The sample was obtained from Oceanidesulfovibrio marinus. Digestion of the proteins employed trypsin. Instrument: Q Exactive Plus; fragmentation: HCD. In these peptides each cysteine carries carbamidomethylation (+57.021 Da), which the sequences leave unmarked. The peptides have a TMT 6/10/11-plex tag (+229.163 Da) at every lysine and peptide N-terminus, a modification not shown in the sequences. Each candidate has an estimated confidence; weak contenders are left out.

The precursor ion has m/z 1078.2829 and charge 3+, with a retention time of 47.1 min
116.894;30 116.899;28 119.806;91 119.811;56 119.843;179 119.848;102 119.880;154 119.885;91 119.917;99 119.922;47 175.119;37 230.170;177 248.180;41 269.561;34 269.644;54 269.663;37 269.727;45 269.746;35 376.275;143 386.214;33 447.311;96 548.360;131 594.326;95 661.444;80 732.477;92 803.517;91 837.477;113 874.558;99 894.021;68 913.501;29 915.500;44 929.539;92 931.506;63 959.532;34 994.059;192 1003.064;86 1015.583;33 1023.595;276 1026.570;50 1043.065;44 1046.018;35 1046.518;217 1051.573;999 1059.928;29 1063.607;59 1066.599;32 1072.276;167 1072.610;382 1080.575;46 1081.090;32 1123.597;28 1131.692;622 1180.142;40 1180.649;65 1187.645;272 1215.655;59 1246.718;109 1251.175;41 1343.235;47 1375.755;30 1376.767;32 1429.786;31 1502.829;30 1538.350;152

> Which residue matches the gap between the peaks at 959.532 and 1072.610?
The spacing comes out at 113.078. That corresponds to leucine or isoleucine (L/I), residue mass 113.084.

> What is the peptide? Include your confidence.
TTLREELDKELAEN[+0.9840]GSIAAALTAK, probability 0.99

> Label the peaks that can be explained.
b14++ = 1051.573, y10 = 1131.692, b7 = 1072.610, y16++ = 1023.595, b8 = 1187.645, b13++ = 994.059, tag ion = 230.170, parent-H2O+++ = 1072.276, y1 = 376.275, y3 = 548.360, b10++ = 837.477, y11 = 1246.718, y7 = 874.558, y2 = 447.311, b8++ = 594.326, y5 = 732.477, b12++ = 929.539, y6 = 803.517, y4 = 661.444, b11++ = 894.021, b17++ iso1 = 1180.649, b18++ = 1215.655, b21++ = 1343.235, b14-NH3++ = 1043.065, b19++ = 1251.175, b17++ = 1180.142, b6 = 959.532, y12 iso1 = 1376.767, y12 = 1375.755, b16++ = 1123.597